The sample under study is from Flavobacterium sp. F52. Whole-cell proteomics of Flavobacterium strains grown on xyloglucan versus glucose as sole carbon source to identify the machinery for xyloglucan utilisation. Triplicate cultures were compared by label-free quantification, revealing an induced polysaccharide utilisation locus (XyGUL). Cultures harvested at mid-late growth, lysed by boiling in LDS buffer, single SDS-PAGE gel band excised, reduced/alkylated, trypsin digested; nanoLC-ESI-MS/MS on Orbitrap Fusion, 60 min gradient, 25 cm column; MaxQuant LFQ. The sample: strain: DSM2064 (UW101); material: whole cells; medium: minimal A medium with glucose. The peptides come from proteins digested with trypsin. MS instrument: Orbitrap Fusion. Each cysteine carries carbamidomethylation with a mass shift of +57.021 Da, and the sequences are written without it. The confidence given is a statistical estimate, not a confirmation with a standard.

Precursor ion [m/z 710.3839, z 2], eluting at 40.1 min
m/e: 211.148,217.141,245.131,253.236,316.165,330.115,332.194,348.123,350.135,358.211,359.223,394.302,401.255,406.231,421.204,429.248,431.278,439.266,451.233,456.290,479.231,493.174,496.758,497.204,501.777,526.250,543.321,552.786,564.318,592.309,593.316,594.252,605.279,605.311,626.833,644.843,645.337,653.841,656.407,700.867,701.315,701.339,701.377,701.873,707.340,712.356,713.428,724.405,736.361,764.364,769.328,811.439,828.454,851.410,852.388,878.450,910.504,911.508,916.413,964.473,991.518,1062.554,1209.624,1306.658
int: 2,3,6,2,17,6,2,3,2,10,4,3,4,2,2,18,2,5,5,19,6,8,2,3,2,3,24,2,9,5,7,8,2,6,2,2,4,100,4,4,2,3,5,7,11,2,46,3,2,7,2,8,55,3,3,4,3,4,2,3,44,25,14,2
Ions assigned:
y4: 456.290
y5: 543.321
y6: 656.407
y7: 713.428
y8: 828.454
y9: 991.518
y10: 1062.554
y11: 1209.624
y11^2+: 605.311
y12^2+: 653.841
b3: 358.211
b4: 429.248
b5: 592.309
b6: 707.340
b7: 764.364
b9: 964.473
y4-NH3: 439.266
y12-H2O^2+: 644.843
a4: 401.255
a5: 564.318
a7: 736.361
prec-H2O^2+: 701.377
prec-NH3^2+: 701.873
int. PFA: 316.165
int. AYD: 350.135
int. FAYD: 497.204
int. PFAYD: 594.252
Interpretation: LPFAYDGLSPALR
Reliability: confident
Share of listed intensity explained: 78%; Cleavages seen: 9 of 12; Observed mass: 1418.753 Da